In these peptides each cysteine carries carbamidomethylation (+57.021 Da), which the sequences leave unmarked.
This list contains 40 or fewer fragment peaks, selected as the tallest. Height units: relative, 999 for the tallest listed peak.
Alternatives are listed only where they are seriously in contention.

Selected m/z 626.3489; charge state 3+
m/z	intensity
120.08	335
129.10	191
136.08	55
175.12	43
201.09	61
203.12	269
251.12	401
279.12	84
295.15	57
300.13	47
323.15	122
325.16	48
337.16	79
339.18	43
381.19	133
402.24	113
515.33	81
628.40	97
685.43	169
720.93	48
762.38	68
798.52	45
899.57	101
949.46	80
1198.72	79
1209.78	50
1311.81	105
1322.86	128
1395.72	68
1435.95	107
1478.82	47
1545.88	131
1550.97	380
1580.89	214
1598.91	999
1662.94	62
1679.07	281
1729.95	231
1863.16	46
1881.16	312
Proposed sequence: FMGTELNGKTLGILGLGR
Reliability: 99%
Modifications: none; Mass error: +0.4 ppm; Cleavages seen: 11 of 17; Observed mass: 1876.025 Da
Fragment ions:
120.08	335	immonium F
129.10	191	unknown
136.08	55	unknown
175.12	43	y1
201.09	61	unknown
203.12	269	unknown
251.12	401	a2
279.12	84	b2
295.15	57	unknown
300.13	47	unknown
323.15	122	unknown
325.16	48	unknown
337.16	79	unknown
339.18	43	unknown
381.19	133	unknown
402.24	113	y4
515.33	81	y5
628.40	97	unknown
685.43	169	y7
720.93	48	y14^2+
762.38	68	unknown
798.52	45	y8
899.57	101	y9
949.46	80	unknown
1198.72	79	y12
1209.78	50	unknown
1311.81	105	y13
1322.86	128	unknown
1395.72	68	unknown
1435.95	107	unknown
1478.82	47	unknown
1545.88	131	unknown
1550.97	380	unknown
1580.89	214	y16-H2O
1598.91	999	y16
1662.94	62	unknown
1679.07	281	unknown
1729.95	231	y17
1863.16	46	unknown
1881.16	312	unknown

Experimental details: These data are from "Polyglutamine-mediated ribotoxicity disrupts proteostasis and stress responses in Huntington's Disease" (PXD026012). The study's record names Homo sapiens and Mus musculus. The sample: method: HCD, Orbitrap MS/MS peak list (MaxQuant). The protease used was trypsin. These are deconvoluted peaks, so an ion of higher charge, the precursor included, can appear at its 1+ m/z.